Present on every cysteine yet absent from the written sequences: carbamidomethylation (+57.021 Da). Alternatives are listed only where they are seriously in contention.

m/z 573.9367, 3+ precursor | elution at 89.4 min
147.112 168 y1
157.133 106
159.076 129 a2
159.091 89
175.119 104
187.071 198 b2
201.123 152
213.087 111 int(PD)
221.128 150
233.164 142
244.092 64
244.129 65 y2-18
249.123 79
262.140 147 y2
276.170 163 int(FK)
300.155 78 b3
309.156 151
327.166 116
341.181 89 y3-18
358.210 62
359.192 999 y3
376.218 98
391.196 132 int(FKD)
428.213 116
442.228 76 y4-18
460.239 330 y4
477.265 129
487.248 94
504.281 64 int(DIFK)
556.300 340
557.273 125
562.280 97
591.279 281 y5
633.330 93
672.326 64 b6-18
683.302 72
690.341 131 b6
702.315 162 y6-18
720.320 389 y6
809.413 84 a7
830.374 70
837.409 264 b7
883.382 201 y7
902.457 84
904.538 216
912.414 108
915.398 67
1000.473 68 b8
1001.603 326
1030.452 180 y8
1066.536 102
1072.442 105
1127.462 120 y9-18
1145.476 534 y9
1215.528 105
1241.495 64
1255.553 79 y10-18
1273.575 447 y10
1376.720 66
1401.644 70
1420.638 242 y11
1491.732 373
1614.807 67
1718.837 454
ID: ADIFKDFYQ(deam)MTPDK
Assignment confidence: 99%
Precursor mass error: +1.2 ppm
Intensity explained: 56%
Cleavages seen: 12 of 13
Precursor neutral mass: 1718.788 Da

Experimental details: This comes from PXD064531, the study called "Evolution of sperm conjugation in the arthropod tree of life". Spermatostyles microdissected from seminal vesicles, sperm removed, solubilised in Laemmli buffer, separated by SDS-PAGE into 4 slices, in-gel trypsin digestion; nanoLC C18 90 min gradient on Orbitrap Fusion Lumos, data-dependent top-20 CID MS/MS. Recorded for this sample: organism: Cuerna striata; material: spermatostyles (pooled from several males); extract: SDS-PAGE gel slice, in-gel tryptic digest; fraction: gel slice 2. The peptides come from proteins digested with trypsin. Instrument | Orbitrap Fusion Lumos.